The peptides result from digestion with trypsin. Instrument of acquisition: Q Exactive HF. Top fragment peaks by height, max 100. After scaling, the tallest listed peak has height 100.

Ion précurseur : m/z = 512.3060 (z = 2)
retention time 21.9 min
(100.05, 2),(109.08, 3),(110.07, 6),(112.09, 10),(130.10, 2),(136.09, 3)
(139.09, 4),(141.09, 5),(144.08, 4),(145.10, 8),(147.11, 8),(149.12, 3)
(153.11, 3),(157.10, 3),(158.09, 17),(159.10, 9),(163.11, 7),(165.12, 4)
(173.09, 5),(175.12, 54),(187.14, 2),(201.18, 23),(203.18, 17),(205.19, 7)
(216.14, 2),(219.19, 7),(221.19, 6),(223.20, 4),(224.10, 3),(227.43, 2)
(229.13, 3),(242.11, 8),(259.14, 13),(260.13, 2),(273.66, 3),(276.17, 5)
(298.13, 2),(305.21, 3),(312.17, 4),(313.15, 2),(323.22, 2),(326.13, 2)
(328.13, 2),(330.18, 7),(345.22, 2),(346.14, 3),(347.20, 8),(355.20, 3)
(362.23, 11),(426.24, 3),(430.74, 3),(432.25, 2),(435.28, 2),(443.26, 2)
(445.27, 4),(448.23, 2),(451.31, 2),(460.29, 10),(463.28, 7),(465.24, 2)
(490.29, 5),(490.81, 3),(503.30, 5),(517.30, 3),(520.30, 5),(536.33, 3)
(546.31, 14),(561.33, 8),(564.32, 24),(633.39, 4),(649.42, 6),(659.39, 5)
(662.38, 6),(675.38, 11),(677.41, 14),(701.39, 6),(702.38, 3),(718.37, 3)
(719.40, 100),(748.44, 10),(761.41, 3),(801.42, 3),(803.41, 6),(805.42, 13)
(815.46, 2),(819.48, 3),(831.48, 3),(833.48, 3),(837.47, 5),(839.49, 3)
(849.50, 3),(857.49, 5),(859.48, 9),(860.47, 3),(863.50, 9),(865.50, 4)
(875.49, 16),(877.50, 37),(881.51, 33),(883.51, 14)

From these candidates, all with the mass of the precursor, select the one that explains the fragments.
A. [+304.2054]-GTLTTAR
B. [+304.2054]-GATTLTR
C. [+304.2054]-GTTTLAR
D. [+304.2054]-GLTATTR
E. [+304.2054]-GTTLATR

Option E, [+304.2054]-GTTLATR. Ion matches (b and y): 8 for A, 7 for B, 8 for C, 6 for D and 12 for E.

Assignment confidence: 0.99
Marked peaks:
- imm R-NH3, 112.09
- y1-NH3, 158.09
- y1, 175.12
- y2-NH3, 259.14
- y2, 276.17
- y3-NH3, 330.18
- y3, 347.20
- b1, 362.23
- a2, 435.28
- y4-NH3, 443.26
- b2-H2O, 445.27
- y4, 460.29
- b2, 463.28
- prec-H2O 2+, 503.30
- a3, 536.33
- b3-H2O, 546.31
- y5, 561.33
- b3, 564.32
- a4, 649.42
- b4-H2O, 659.39
- y6, 662.38
- b4, 677.41
- b5, 748.44
- b6-H2O, 831.48
- b6, 849.50